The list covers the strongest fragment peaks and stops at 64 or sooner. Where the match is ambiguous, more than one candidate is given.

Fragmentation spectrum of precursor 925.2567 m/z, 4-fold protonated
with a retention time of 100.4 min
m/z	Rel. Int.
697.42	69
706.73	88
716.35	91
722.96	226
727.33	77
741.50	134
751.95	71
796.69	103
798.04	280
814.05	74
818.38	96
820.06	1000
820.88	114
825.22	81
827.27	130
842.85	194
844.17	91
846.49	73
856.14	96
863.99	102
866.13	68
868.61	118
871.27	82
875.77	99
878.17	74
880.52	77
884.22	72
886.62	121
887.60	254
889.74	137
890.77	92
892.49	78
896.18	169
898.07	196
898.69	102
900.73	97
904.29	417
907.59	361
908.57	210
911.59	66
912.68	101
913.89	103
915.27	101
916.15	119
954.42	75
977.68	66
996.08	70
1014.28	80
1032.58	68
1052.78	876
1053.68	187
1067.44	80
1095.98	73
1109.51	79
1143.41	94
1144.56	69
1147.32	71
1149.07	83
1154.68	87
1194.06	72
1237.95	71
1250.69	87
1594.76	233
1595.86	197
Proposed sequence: SSPAPVLPFPPPMYLPVTPAPPPPPPVIQEVEAIR
How sure: 90%
Runners-up: none
Mods: none; Calculated monoisotopic mass: 3696.9993 Da; Bond coverage: 8 of 34
Explained peaks: y6 716.35, y11 1250.69, y13++ 722.96, y15++ 820.06, y17++ 904.29, y18++ 954.42, y20++ 1052.78, y21++ 1109.51, b15 1594.76, b17++ 896.18, b15 13C 1595.86

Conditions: The proteins underwent trypsin digestion. Fragmentation type: CID. Fragment tolerance: 0.5 m/z.